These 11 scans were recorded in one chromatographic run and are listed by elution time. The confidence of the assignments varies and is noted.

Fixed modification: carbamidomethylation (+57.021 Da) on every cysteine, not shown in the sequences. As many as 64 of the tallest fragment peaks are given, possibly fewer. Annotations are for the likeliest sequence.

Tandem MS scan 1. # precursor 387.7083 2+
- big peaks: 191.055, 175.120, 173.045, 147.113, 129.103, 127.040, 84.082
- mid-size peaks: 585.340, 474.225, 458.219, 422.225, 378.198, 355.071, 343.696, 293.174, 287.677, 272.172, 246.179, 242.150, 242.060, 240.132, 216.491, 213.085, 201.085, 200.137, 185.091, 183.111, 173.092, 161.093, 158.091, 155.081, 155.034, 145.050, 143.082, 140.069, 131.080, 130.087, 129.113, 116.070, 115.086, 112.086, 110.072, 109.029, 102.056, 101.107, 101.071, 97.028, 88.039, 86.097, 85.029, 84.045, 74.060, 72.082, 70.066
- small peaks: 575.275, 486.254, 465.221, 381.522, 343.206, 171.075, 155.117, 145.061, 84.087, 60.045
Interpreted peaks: imm E-H2O at 84.045, imm K-NH3 at 84.082, a1 at 101.107, imm E at 102.056, imm R-NH3 at 112.086, imm R at 129.113, y1-NH3 at 158.091, y1 at 175.120, b2-NH3 at 183.111, b2 at 200.137, b4 at 458.219, y5 at 575.275
Proposed peptide: KAEEAAR
Estimated confidence: medium, 75%
Runners-up: KAEAEAR (very low, 5%)
The fragments do not clearly separate these candidates.
Measured neutral mass: 773.402 Da

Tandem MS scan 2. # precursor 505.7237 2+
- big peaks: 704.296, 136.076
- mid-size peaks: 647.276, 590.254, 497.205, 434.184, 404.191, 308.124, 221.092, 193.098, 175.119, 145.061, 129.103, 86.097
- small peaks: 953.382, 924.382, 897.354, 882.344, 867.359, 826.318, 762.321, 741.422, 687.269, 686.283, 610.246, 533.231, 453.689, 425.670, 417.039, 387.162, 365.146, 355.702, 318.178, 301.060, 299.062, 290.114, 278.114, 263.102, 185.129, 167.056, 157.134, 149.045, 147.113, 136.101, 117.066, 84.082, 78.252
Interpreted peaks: imm L/I at 86.097, a2 at 157.134, y1 at 175.119, b2 at 185.129, y4 at 610.246, y6-CH4SO at 762.321, y6 at 826.318, y7 at 897.354
Proposed peptide: IASECM[Oxidation]QR
Estimated confidence: fairly high, 90%
Monoisotopic mass: 1009.4321 Da
Bonds covered: 4 of 7
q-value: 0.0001
Measured neutral mass: 1009.433 Da
Likely also present: SGYGGGEGGDR (2+, m/z 506.21): b2 at 145.061, b3 at 308.124, b4 at 365.146, y4 at 404.191, y5 at 533.231, y6 at 590.254, y7 at 647.276, y8 at 704.296, y9 at 867.359, y10 at 924.382

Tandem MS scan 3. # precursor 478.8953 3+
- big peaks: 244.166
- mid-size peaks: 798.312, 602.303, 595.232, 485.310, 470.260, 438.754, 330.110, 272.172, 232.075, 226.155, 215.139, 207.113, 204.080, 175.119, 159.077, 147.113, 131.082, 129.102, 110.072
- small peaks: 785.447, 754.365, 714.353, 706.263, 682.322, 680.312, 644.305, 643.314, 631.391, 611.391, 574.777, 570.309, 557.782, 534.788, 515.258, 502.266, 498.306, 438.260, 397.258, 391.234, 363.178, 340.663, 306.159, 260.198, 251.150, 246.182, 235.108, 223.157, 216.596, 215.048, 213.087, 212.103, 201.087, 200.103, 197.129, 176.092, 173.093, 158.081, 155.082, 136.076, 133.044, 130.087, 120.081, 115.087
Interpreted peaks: y1-H2O at 129.102, y1-NH3 at 130.087, imm C(cam) at 133.044, y1 at 147.113, a2 at 204.080, b2 at 232.075, y2 at 246.182, y5 at 485.310, y10++ at 502.266, y11-H2O++ at 557.782, y12-CH4SO++ at 570.309, y12++ at 602.303, y13++ at 682.322, y8 at 785.447
Proposed peptide: ACAEAM[Oxidation]GKDPAAVK
Estimated confidence: fairly high, 90%
Monoisotopic mass: 1433.6643 Da
Bonds covered: 7 of 13
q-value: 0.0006
Measured neutral mass: 1433.664 Da

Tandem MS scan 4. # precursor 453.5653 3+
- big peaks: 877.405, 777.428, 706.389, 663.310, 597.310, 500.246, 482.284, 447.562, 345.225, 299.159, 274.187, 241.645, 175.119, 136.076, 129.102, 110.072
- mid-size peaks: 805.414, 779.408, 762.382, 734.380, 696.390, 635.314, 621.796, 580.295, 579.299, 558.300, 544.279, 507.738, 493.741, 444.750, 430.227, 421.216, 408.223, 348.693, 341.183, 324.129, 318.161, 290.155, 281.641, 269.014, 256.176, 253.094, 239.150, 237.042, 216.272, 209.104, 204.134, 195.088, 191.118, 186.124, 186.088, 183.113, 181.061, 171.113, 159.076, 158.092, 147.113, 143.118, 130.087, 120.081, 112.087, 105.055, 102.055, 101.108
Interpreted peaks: imm E at 102.055, imm H at 110.072, imm R-NH3 at 112.087, imm Y at 136.076, int(AV-CO) at 143.118, y1-NH3 at 158.092, int(AV) at 171.113, y1 at 175.119, int(HA) at 209.104, b2-NH3 at 239.150, y4++ at 241.645, int(DH) at 253.094, b2 at 256.176, y2 at 274.187, y5-H2O++ at 290.155, y5++ at 299.159, int(DHA) at 324.129, y3 at 345.225, y6++ at 348.693, y7-H2O++ at 421.216, y7++ at 430.227, precursor-H2O+++ at 447.562, y4 at 482.284, b4 at 500.246, b8++ at 507.738, y5-H2O at 579.299, y5 at 597.310, y10-NH3++ at 621.796, a5 at 635.314, b5 at 663.310, a6 at 734.380, b6 at 762.382, b7 at 877.405
Proposed peptide: VREDYVDHAVR
Estimated confidence: high, 99%
Monoisotopic mass: 1357.6739 Da
Bonds covered: 8 of 10
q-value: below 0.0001
Measured neutral mass: 1357.674 Da

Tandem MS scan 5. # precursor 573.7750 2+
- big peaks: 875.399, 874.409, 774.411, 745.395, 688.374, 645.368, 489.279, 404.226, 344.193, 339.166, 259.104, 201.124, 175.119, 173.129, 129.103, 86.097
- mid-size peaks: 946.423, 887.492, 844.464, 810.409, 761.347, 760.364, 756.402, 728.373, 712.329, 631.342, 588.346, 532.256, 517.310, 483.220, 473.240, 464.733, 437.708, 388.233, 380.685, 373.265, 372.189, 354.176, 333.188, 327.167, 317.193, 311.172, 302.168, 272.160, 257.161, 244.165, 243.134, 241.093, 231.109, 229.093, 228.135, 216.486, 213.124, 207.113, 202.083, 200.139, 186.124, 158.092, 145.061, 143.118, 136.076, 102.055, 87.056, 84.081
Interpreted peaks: imm L/I at 86.097, imm E at 102.055, imm Y at 136.076, y1-NH3 at 158.092, a2 at 173.129, y1 at 175.119, b2 at 201.124, a3 at 244.165, b3 at 272.160, y6 at 712.329, y7 at 875.399, y8 at 946.423
Proposed peptide: SLAYSETYGR
Estimated confidence: fairly high, 90%
Monoisotopic mass: 1145.5353 Da
Bonds covered: 4 of 9
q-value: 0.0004
Measured neutral mass: 1145.535 Da
Likely also present: SGGGLEGVTAAAR (2+, m/z 573.30): b2 at 145.061, b3 at 202.083, b4 at 259.104, y3 at 317.193, b5 at 372.189, y4 at 388.233, y5 at 489.279, y6 at 588.346, y7 at 645.368, y8 at 774.411, y9 at 887.492

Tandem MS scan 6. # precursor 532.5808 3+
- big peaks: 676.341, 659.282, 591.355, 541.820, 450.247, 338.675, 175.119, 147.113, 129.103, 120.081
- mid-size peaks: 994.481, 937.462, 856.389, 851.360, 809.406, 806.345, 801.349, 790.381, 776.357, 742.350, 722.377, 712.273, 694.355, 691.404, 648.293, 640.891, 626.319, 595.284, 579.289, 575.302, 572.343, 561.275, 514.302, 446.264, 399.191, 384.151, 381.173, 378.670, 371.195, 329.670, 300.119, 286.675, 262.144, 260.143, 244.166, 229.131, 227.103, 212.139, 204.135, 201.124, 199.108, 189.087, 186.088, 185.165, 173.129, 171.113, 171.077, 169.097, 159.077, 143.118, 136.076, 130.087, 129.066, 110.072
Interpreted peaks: imm F at 120.081, y1 at 175.119, b2-CH4SO at 212.139, y5-H2O++ at 329.670, y5++ at 338.675, y3 at 450.247, y4-H2O at 561.275, y4 at 579.289, b7-CH4SO at 595.284, b7 at 659.282, y5 at 676.341, b8-CH4SO at 742.350, y6 at 790.381, b8 at 806.345, y7 at 937.462
Proposed peptide: KM[Oxidation]GPGGDFNPEFQR
Estimated confidence: fairly high, 90%
Monoisotopic mass: 1594.7198 Da
Bonds covered: 6 of 13
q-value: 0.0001
Measured neutral mass: 1594.721 Da

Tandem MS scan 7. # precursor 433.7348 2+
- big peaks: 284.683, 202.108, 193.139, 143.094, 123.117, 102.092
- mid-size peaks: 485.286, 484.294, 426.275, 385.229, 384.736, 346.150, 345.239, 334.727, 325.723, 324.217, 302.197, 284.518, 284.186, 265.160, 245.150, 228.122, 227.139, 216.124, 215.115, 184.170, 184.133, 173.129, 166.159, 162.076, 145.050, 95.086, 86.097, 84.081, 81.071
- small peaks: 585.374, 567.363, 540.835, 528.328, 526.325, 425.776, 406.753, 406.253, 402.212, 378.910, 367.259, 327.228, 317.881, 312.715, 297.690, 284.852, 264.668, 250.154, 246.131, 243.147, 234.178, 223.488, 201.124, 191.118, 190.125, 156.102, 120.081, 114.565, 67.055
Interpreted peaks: imm K-NH3 at 84.081, imm L/I at 86.097, imm F at 120.081, a2 at 173.129, b2 at 201.124
Proposed peptide: SISIFDGK
Estimated confidence: low, 60%
Measured neutral mass: 865.455 Da

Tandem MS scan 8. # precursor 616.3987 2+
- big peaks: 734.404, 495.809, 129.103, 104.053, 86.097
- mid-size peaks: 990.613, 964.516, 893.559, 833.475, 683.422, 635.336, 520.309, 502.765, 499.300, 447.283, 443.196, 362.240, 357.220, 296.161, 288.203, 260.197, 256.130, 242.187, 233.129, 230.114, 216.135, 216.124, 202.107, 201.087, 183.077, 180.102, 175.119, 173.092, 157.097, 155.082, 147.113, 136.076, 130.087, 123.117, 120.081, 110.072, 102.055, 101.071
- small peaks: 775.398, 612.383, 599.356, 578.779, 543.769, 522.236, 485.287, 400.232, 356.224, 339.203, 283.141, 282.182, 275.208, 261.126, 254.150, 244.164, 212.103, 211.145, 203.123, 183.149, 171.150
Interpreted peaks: imm L/I at 86.097, y1 at 175.119, b2 at 242.187, int(PLA) at 282.182, y4 at 400.232, y9++ at 447.283, y10++ at 495.809, y5 at 499.300, y6 at 612.383, y7 at 683.422, y9 at 893.559, y10 at 990.613
Proposed peptide: LKPPLAIVAPGR
Estimated confidence: high, 98%
Monoisotopic mass: 1230.7812 Da
Bonds covered: 7 of 11
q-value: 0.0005
Measured neutral mass: 1230.783 Da
Likely also present: EALM[Oxidation]TTVHAMTATQMVVDGTSKK (4+, m/z 617.31): y1 at 147.113, b2 at 201.087, y2 at 275.208, y3 at 362.240, y5 at 520.309, y6 at 635.336, y7 at 734.404, y8 at 833.475, y9 at 964.516

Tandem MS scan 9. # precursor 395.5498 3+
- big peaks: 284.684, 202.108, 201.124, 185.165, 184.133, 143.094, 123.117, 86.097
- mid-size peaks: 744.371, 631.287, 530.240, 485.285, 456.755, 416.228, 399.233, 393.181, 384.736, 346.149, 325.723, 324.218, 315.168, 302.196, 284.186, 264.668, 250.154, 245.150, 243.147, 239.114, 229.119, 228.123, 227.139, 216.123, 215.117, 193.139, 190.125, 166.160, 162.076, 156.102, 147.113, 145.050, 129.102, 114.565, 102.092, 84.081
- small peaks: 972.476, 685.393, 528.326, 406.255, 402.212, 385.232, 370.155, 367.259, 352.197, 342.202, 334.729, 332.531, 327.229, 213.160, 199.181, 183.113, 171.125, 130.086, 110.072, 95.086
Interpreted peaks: imm K-NH3 at 84.081, imm L/I at 86.097, imm H at 110.072, y1-H2O at 129.102, y1-NH3 at 130.086, y1 at 147.113, a2 at 185.165, b2 at 213.160, y3 at 393.181, y4 at 530.240, y5 at 631.287, y6 at 744.371, y8 at 972.476
Proposed peptide: VLDLITHMDK
Estimated confidence: high, 99%
Monoisotopic mass: 1183.6271 Da
Bonds covered: 6 of 9
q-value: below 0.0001
Measured neutral mass: 1183.628 Da

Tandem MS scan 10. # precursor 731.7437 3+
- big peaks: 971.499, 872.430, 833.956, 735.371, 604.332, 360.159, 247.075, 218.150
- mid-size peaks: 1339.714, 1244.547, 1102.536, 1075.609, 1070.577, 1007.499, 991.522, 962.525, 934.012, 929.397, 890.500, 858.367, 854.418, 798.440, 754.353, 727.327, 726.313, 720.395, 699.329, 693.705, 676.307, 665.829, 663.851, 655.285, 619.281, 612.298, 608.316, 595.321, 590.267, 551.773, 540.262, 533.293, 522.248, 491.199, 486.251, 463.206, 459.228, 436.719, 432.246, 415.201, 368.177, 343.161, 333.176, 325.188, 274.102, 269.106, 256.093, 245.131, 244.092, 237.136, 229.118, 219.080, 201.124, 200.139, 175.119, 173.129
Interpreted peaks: y1 at 175.119, y10++ at 595.321, y11++ at 663.851, y12++ at 720.395, y14++ at 798.440, y15++ at 833.956, y16++ at 890.500, y17++ at 934.012, y18++ at 962.525
Proposed peptide: VGLGSLAGVIHPYPTRAESIR
Estimated confidence: fairly high, 90%
Monoisotopic mass: 2192.2066 Da
Bonds covered: 9 of 20
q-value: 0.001
Measured neutral mass: 2192.209 Da

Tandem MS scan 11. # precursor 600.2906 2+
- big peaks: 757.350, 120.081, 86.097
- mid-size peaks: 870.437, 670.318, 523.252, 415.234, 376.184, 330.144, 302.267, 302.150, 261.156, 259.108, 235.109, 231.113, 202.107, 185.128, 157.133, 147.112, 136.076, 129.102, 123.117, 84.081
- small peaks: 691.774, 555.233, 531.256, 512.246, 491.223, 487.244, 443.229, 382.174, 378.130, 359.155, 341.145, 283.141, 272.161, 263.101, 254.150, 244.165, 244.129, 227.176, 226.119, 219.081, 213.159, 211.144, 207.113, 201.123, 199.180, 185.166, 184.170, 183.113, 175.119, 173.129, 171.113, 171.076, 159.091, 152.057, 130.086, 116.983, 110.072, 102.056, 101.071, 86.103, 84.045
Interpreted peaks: a1 at 84.045, imm K-NH3 at 84.081, imm L/I at 86.097, imm Q at 101.071, imm F at 120.081, y1-H2O at 129.102, y1-NH3 at 130.086, y1 at 147.112, int(AI-CO) at 157.133, int(IS-CO) at 173.129, int(IS-H2O) at 183.113, int(AI) at 185.128, int(IS) at 201.123, int(SF-CO) at 207.113, a2 at 231.113, int(SF) at 235.109, y2-NH3 at 244.129, int(AIS-H2O) at 254.150, b2 at 259.108, y2 at 261.156, int(FD) at 263.101, int(AIS) at 272.161, a3 at 302.150, b3 at 330.144, y3-NH3 at 359.155, y3 at 376.184, int(SFF) at 382.174, a4 at 415.234, b4 at 443.229, b5-H2O at 512.246, y4 at 523.252, y5 at 670.318, y6 at 757.350, y7 at 870.437
Proposed peptide: [Gln->pyro-Glu]-QFAISFFDNK
Estimated confidence: high, 99%
Monoisotopic mass: 1198.5659 Da
Bonds covered: 8 of 9
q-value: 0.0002
Measured neutral mass: 1198.567 Da

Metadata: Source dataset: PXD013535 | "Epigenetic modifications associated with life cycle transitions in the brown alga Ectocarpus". The sample derives from Ectocarpus siliculosus. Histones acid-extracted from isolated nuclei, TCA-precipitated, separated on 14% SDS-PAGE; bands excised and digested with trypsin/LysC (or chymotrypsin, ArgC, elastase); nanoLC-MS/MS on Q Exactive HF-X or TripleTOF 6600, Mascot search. Sample conditions: strain: Ec32; material: histones from isolated nuclei; extract: acid-extracted histones, SDS-PAGE gel band, protease digest. Peptides were produced with trypsin as the protease. The spectra come from Q Exactive HF-X, and fragmentation was by HCD.